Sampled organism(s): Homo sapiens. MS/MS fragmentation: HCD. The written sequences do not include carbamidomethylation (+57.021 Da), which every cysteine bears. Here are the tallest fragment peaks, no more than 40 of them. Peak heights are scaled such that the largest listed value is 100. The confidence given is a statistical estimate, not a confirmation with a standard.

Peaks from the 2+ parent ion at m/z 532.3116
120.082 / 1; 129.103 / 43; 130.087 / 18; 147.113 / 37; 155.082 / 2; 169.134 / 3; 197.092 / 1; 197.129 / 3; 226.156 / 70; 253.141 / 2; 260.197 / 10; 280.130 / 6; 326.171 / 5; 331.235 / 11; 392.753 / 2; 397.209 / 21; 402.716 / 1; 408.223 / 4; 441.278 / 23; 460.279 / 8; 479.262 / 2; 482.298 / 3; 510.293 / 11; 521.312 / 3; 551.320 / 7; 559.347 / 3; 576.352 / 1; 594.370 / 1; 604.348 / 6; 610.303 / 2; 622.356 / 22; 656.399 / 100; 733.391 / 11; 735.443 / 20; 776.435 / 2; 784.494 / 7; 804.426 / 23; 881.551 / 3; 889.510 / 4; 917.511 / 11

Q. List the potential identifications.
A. (pyro)-QAPKPVEAIK [very high]

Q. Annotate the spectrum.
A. 129.103 (y1-H2O), 130.087 (y1-NH3), 147.113 (y1), 155.082 (a2), 169.134 (int. PV-CO), 197.129 (int. PV), 226.156 (int. PK), 253.141 (b5++), 260.197 (y2), 280.130 (b3), 326.171 (int. PVE), 331.235 (y3), 392.753 (y7++), 397.209 (int. PVEA), 402.716 (b8++), 408.223 (b4), 441.278 (y8++), 460.279 (y4), 510.293 (int. PVEAI), 551.320 (int. PKPVE), 559.347 (y5), 576.352 (a6), 604.348 (b6), 622.356 (int. PKPVEA), 656.399 (y6), 733.391 (b7), 776.435 (a8), 784.494 (y7), 804.426 (b8), 881.551 (y8), 917.511 (b9)

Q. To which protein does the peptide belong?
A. Cysteine and histidine-rich domain-containing protein 1 (CHORDC1, Q9UHD1), residues 98 to 107.